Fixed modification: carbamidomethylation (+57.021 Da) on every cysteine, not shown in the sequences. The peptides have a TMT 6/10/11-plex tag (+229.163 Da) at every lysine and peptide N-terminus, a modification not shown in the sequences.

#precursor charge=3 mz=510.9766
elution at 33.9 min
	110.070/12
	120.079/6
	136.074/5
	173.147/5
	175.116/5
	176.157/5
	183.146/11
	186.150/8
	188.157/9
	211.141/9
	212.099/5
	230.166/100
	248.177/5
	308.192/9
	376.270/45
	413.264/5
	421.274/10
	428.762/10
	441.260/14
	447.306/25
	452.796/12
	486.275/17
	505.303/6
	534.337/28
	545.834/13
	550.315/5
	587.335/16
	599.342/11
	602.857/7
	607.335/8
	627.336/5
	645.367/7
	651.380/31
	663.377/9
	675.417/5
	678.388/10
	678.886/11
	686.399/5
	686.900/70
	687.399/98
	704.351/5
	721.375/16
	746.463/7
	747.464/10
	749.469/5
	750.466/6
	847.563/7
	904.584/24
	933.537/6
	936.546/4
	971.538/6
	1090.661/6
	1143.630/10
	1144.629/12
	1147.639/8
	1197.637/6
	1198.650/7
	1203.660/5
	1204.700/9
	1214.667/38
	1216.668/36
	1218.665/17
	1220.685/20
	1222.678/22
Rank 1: PNWGGGKK
Confidence: 99%
Calculated monoisotopic mass: 1529.9287 Da | Precursor error: -13.5 ppm | Protein match: Cysteine and glycine-rich protein 1 (Csrp1, P97315) | Species: Mus musculus | Observed mass: 1529.908 Da | Order not fixed by the main ion series: G5-K7
Identified fragments:
230.166 intact tag
376.270 y1
413.264 a2
441.260 b2
452.796 y5 2+
505.303 prec-NH3 3+
545.834 y6 2+
599.342 a3
602.857 y7 2+
627.336 b3
847.563 y4
904.584 y5
1090.661 y6
1204.700 y7

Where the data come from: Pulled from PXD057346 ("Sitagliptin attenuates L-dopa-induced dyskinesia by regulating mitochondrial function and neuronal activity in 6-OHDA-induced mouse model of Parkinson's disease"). The sample analysed here came from Mus musculus. Experimental condition: run type: fraction series; material: striatum; mixed conditions: vehicle + L-dopa and sitagliptin + L-dopa; fraction: fraction 01. Digestion of the proteins employed trypsin. Fragmentation was carried out by HCD, with Orbitrap Exploris 240 as the instrument.